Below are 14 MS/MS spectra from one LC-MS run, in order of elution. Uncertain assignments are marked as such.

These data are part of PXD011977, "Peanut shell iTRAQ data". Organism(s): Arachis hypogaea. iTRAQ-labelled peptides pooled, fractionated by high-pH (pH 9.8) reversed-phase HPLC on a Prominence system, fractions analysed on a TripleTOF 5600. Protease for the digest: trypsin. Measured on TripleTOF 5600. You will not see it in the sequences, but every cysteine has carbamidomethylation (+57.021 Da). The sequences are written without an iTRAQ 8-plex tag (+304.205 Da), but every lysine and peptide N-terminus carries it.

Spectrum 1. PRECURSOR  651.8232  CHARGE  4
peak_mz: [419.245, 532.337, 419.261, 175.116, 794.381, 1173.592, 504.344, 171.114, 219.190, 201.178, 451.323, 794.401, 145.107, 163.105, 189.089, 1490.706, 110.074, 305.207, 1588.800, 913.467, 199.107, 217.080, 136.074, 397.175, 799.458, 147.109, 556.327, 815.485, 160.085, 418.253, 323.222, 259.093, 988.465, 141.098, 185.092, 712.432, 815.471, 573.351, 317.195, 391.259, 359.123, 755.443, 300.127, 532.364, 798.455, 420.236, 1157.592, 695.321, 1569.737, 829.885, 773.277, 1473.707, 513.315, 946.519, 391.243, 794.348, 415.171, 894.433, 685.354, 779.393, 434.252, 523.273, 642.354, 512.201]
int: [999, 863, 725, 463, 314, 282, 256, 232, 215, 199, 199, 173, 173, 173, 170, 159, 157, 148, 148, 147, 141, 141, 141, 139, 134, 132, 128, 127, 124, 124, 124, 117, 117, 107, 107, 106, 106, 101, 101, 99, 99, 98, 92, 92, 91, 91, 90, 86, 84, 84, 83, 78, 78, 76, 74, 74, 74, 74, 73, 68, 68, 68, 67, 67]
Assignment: NIPTSEAPTTDNEDLEELRR
Est. probability: 0.99
Share of listed intensity explained: 49%
Protein: Ubiquitin-like modifier-activating enzyme 5 (Ahy_A09g046722, A0A445BQT6)
Residues whose order the peaks leave open: T4-S5, T10-D11, N12-D14, L15-E16, E17-R19
Annotation: 171.114 internal PT-CO, 175.116 y1, 199.107 internal PT, 217.080 internal SE, 259.093 internal EE, 391.259 a1, 419.261 b1, 504.344 a2, 532.337 b2, 556.327 y4-NH3, 573.351 y4, 685.354 y5-NH3, 695.321 y11++, 712.432 b4-H2O, 794.381 y13++, 798.455 y6-NH3, 799.458 b5-H2O, 815.471 y6, 894.433 y15++, 913.467 y7-NH3, 946.519 b6, 988.465 y17++, 1173.592 y9, 1473.707 y12-NH3, 1490.706 y12, 1569.737 y13-H2O

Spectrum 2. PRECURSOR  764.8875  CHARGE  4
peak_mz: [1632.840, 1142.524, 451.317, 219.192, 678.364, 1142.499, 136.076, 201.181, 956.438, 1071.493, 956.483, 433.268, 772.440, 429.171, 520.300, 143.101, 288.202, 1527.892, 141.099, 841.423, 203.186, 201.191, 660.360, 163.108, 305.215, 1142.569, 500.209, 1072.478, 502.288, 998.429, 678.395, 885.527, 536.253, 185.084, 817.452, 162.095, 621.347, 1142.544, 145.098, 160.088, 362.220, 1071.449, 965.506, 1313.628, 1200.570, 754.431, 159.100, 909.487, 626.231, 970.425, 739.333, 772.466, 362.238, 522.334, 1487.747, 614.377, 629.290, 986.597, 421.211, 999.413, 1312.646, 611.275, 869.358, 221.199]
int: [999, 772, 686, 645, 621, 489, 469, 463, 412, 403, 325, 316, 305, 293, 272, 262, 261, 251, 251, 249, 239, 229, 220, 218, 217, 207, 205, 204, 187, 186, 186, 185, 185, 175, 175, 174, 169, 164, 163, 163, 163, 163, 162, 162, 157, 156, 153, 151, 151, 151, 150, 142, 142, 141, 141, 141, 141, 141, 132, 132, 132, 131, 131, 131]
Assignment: GASTGYDNAVALPAGGRGDEEELAK
Est. probability: 0.90
Share of listed intensity explained: 30%
Residues whose order the peaks leave open: N8-L12, P13-A24
Annotation: 136.076 Y immonium, 362.238 b1, 433.268 b2, 451.317 y1, 502.288 b3-H2O, 520.300 b3, 621.347 b4, 660.360 b5-H2O, 678.364 b5, 841.423 b6, 956.438 b7, 1312.646 y23++, 1632.840 y13

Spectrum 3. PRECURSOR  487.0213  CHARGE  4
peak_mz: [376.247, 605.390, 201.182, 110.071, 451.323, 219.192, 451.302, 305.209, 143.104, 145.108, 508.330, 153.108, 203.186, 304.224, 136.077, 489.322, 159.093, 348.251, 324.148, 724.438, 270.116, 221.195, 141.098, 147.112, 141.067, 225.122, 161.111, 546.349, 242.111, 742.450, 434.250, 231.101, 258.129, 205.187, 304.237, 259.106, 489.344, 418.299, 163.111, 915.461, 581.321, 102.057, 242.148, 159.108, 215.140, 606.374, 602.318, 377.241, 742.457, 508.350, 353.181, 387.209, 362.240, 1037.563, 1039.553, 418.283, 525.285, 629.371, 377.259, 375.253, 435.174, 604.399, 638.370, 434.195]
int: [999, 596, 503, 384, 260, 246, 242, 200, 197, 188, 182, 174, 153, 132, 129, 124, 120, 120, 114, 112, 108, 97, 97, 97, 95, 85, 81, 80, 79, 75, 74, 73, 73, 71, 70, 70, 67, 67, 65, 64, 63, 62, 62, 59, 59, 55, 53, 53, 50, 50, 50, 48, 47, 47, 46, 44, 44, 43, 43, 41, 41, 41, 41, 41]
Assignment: AIGTEIQWHPGK
Est. probability: 0.99
Share of listed intensity explained: 42%
Residues whose order the peaks leave open: T4-W8
Annotation: 110.071 H immonium, 159.093 W immonium, 305.209 tag ion, 348.251 a1, 376.247 b1, 451.323 y1, 489.322 b2, 508.330 y2, 546.349 b3, 605.390 y3, 724.438 y4-H2O, 742.450 y4, 1039.553 y6-NH3

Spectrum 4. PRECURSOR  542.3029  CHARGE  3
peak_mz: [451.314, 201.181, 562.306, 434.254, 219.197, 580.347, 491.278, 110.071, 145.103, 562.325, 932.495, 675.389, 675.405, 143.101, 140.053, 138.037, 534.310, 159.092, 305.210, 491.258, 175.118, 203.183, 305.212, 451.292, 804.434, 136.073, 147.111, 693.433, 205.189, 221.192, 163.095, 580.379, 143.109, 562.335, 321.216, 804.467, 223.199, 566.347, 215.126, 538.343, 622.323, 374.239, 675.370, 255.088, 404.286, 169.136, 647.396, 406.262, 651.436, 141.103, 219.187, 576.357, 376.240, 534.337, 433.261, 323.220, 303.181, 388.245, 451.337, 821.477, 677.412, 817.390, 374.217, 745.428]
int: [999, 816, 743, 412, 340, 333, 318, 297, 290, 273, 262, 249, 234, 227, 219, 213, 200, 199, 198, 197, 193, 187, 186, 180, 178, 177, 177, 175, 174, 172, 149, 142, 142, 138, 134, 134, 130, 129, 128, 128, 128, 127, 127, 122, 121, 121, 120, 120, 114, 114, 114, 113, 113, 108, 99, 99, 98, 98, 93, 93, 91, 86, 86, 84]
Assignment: EGALEQLEK
Est. probability: 0.99
Share of listed intensity explained: 35%
Residues whose order the peaks leave open: none
Annotation: 305.210 tag ion, 406.262 a1, 434.254 b1, 451.314 y1, 491.278 b2, 534.310 a3, 562.306 b3, 580.347 y2, 647.396 a4, 675.405 b4, 693.433 y3, 804.434 b5, 804.467 y4-NH3, 932.495 b6

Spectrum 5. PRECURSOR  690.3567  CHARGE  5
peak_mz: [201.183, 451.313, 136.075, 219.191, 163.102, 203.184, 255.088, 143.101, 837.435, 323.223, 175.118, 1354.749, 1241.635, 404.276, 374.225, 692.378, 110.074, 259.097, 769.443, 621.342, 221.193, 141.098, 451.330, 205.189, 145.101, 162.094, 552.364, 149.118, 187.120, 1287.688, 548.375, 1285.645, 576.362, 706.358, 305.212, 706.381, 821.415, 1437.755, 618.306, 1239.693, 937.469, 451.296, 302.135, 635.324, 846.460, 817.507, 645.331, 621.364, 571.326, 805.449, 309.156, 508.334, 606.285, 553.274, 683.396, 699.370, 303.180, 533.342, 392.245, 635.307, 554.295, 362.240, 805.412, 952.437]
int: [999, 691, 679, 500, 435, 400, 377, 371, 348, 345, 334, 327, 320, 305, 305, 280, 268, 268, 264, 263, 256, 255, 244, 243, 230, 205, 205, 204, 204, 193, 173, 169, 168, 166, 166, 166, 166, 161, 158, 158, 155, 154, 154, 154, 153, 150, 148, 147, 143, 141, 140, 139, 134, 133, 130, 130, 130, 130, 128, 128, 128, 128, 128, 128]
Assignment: KMEEDLPADGSVADVSLNETGETK
Est. probability: 0.60
Annotation: 305.212 tag ion, 451.313 y1, 552.364 y2, 621.342 b5++, 1354.749 b6

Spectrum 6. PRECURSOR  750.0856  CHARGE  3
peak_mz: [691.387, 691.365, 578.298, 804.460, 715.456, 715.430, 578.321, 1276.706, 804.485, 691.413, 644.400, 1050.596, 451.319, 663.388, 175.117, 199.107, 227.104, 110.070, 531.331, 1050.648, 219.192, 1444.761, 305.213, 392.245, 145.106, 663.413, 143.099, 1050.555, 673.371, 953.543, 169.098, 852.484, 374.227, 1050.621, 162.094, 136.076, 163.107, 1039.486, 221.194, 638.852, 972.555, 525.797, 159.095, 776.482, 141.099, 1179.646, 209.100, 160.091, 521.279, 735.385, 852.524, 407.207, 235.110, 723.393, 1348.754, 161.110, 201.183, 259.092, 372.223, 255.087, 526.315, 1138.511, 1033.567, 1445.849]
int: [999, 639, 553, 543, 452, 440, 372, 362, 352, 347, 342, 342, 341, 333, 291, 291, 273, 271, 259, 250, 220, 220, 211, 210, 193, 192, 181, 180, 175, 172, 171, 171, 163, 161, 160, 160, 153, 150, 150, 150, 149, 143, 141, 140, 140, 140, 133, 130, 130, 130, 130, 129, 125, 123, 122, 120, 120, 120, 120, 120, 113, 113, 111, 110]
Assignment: SEGLIPAPEPTHAIAATIR
Est. probability: 0.99
Share of listed intensity explained: 44%
Residues whose order the peaks leave open: P6-A7, A15-I18
Annotation: 110.070 H immonium, 175.117 y1, 372.223 y3-NH3, 392.245 b1, 521.279 b2, 525.797 y10++, 531.331 y5, 578.298 b3, 638.852 y12++, 644.400 y6, 663.388 a4, 673.371 b4-H2O, 691.387 b4, 715.456 y7, 804.485 b5, 852.484 y8, 953.543 y9, 972.555 b7, 1033.567 y10-NH3, 1050.596 y10, 1179.646 y11, 1276.706 y12, 1444.761 y14

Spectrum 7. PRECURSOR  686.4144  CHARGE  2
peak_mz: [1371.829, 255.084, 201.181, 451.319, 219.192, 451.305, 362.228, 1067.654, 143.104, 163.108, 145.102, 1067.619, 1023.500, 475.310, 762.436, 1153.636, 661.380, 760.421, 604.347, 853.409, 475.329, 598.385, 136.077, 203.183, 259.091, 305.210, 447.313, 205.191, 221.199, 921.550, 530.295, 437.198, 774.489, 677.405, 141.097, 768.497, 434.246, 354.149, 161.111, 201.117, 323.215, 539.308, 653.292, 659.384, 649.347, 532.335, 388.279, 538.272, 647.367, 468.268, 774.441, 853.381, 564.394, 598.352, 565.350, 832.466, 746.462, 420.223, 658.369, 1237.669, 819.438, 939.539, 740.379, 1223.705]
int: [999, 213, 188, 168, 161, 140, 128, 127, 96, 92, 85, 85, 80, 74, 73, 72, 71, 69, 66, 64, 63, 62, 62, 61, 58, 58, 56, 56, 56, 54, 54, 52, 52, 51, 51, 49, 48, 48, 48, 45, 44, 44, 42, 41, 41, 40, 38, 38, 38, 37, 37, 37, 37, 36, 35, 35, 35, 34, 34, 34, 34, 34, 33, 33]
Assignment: GIEGLFK
Est. probability: 0.90
Share of listed intensity explained: 13%
Residues whose order the peaks leave open: none
Annotation: 305.210 tag ion, 362.228 b1, 451.319 y1, 475.310 b2, 598.385 y2, 661.380 b4, 768.497 y4, 921.550 b6

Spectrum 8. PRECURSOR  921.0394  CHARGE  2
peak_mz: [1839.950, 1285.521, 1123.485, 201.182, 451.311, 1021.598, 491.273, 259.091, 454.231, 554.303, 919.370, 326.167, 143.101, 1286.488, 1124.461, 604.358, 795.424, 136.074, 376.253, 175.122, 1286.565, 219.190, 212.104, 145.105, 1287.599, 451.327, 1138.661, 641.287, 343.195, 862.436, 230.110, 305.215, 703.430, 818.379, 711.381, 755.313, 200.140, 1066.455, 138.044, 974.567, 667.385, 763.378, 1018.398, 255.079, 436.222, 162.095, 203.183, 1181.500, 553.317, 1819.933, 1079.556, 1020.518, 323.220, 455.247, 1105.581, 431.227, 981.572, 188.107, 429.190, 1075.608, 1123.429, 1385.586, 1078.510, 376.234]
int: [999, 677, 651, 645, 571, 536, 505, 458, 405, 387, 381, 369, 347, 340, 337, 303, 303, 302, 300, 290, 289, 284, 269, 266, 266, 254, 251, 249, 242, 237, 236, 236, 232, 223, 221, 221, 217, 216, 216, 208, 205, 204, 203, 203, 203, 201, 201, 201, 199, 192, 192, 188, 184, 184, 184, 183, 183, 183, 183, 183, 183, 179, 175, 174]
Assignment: ADLVASLTVTDK
Est. probability: 0.90
Share of listed intensity explained: 15%
Protein: Mitochondrial outer membrane protein porin (Ahy_B10g105436, A0A444X7Z4)
Residues whose order the peaks leave open: A5-L7, T10-D11
Annotation: 376.253 b1, 451.311 y1, 491.273 b2, 604.358 b3, 667.385 y3, 703.430 b4, 974.567 b7, 1075.608 b8, 1138.661 y8

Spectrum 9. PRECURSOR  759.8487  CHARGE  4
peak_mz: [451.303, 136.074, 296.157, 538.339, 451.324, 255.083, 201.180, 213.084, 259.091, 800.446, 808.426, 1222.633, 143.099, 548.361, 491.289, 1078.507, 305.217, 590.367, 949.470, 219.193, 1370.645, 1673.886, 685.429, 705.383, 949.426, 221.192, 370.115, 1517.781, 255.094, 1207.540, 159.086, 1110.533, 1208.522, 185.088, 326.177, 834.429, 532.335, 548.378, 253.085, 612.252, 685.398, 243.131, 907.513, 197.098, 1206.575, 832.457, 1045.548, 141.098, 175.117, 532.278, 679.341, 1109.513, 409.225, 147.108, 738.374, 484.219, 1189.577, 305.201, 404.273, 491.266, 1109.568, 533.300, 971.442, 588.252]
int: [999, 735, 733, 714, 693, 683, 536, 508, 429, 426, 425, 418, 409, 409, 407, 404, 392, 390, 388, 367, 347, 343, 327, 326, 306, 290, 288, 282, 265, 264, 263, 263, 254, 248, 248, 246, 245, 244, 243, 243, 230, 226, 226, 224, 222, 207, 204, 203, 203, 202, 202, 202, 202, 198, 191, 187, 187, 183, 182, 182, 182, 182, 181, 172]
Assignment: WVDEDEEEGAGEPDLGGM(ox)DFSK
Est. probability: 0.99
Share of listed intensity explained: 23%
Residues whose order the peaks leave open: E8-M18
Annotation: 451.324 y1, 491.289 b1, 538.339 y2, 590.367 b2, 685.429 y3, 705.383 b3, 800.446 y4, 834.429 b4, 949.470 b5, 971.442 y16-NH3++, 1078.507 b6, 1207.540 b7

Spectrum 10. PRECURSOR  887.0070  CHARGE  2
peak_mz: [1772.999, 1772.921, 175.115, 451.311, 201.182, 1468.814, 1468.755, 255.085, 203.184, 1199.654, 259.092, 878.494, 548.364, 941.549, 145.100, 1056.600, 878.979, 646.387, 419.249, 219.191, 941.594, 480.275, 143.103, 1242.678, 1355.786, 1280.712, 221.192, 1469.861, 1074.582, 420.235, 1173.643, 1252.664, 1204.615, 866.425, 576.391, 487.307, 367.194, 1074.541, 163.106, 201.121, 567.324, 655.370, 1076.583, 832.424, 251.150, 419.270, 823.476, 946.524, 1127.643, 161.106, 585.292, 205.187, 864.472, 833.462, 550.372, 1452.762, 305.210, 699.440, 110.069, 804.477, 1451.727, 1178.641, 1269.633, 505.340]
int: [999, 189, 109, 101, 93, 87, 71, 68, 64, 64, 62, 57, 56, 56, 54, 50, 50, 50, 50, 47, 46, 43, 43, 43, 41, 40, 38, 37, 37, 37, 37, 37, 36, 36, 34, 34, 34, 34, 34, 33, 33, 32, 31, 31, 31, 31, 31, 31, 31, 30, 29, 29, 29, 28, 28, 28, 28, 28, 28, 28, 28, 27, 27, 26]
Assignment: NLNADIEVLQAIR
Est. probability: 0.90
Share of listed intensity explained: 13%
Residues whose order the peaks leave open: L2-N3, I6-E7, Q10-R13
Annotation: 419.249 b1, 487.307 y4, 646.387 b3, 699.440 y6, 878.494 p-NH3++, 941.594 y8, 1056.600 y9, 1074.582 b7, 1127.643 y10, 1173.643 b8, 1468.814 b11-NH3

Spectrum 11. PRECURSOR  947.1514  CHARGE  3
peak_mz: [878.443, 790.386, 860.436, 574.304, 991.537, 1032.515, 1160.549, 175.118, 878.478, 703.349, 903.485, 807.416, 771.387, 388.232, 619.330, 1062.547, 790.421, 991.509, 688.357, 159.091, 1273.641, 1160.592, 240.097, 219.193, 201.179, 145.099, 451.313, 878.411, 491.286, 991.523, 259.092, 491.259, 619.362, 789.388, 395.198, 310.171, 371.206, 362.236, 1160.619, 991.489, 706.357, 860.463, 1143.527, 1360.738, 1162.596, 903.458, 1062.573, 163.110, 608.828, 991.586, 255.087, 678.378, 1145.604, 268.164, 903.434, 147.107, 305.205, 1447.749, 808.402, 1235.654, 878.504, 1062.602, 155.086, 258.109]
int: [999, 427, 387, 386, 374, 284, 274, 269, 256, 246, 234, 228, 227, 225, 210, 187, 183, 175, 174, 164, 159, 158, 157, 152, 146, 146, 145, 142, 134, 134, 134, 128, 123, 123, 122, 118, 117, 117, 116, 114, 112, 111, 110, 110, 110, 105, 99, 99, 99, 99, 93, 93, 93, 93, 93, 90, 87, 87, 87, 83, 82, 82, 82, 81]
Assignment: GEQSTALATATGSSLQELSEWNVR
Est. probability: 0.99
Share of listed intensity explained: 55%
Residues whose order the peaks leave open: T9-S14, N22-V23
Annotation: 159.091 W immonium, 175.118 y1, 240.097 internal EQ-H2O, 258.109 internal EQ, 362.236 b1, 371.206 y3-NH3, 388.232 y3, 491.286 b2, 574.304 y4, 619.330 b3, 688.357 b4-H2O, 703.349 y5, 706.357 b4, 790.386 y6, 807.416 b5, 860.436 b6-H2O, 878.443 b6, 903.458 y7, 991.537 b7, 1032.515 y8, 1062.573 b8, 1143.527 y9-NH3, 1145.604 b9-H2O, 1160.549 y9, 1273.641 y10

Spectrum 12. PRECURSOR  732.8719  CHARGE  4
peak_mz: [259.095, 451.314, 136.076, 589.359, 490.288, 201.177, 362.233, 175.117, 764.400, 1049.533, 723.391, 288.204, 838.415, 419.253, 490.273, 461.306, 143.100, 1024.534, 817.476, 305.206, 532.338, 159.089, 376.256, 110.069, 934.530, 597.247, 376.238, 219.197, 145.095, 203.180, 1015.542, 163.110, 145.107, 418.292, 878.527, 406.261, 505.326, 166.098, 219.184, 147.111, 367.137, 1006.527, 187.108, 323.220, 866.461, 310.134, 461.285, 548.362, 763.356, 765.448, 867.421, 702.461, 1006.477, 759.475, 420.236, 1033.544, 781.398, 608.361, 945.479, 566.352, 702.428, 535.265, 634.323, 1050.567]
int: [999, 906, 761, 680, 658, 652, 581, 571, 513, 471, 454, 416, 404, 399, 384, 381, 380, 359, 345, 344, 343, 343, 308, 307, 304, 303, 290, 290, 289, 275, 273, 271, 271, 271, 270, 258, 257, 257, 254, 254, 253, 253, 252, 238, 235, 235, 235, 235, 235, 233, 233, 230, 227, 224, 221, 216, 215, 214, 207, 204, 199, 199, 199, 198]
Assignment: GVFDDVSLVLVGDHGMVGTCDK
Est. probability: 0.90
Share of listed intensity explained: 20%
Residues whose order the peaks leave open: V6-S7, L8-C20
Annotation: 110.069 H immonium, 362.233 b1, 451.314 y1, 461.306 b2, 566.352 y2, 608.361 b3, 723.391 b4, 838.415 b5, 867.421 y5-NH3, 1006.527 b7-H2O, 1024.534 b7

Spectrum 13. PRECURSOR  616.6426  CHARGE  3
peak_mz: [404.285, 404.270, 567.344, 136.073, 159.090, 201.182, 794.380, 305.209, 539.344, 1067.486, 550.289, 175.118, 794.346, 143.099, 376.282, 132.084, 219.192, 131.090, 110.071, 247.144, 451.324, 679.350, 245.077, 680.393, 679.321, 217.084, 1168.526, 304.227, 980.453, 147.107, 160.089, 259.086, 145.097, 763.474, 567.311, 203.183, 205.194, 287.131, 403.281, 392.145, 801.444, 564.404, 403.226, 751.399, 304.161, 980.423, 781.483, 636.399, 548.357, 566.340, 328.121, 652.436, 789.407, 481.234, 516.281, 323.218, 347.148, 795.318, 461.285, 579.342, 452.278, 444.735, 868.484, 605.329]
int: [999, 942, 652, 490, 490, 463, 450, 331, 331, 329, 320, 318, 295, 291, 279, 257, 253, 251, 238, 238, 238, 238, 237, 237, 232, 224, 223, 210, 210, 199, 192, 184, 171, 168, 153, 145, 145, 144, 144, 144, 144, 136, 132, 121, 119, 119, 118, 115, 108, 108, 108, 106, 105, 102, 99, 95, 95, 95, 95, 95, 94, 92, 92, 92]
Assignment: VYITSWDEFVER
Est. probability: 0.99
Share of listed intensity explained: 48%
Protein: Signal recognition particle 9 kDa protein (Ahy_A02g008880, A0A445EFE7)
Residues whose order the peaks leave open: none
Annotation: 136.073 Y immonium, 159.090 W immonium, 175.118 y1, 217.084 internal DE-CO, 245.077 internal DE, 247.144 internal FV, 287.131 y2-NH3, 304.161 y2, 376.282 a1, 392.145 internal DEF, 403.226 y3, 404.285 b1, 539.344 a2, 550.289 y4, 567.344 b2, 652.436 a3, 679.350 y5, 763.474 b4-H2O, 781.483 b4, 794.380 y6, 980.453 y7, 1067.486 y8, 1168.526 y9

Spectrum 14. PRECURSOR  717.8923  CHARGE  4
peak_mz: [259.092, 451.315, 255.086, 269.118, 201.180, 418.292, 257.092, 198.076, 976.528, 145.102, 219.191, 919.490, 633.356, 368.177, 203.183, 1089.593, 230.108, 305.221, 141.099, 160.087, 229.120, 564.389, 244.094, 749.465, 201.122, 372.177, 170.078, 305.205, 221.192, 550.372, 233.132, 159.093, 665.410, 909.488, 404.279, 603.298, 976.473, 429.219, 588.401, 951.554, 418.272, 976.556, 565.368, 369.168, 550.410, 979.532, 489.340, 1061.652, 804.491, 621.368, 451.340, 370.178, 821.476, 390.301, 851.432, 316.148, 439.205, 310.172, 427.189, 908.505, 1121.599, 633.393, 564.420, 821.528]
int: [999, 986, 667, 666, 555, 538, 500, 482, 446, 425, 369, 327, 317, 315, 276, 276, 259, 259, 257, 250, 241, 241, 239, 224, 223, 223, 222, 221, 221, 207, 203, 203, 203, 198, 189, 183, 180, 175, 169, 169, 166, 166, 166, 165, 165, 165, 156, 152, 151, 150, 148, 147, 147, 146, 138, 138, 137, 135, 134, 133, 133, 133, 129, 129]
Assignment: IIGESDGIVEFLQNEVGVDVK
Est. probability: 0.90
Share of listed intensity explained: 20%
Residues whose order the peaks leave open: I2-G3, E4-S5, V9-V18
Annotation: 390.301 a1, 418.292 b1, 451.315 y1, 550.372 y2, 588.401 b3, 665.410 y3, 804.491 b5, 919.490 b6, 976.528 b7, 1089.593 b8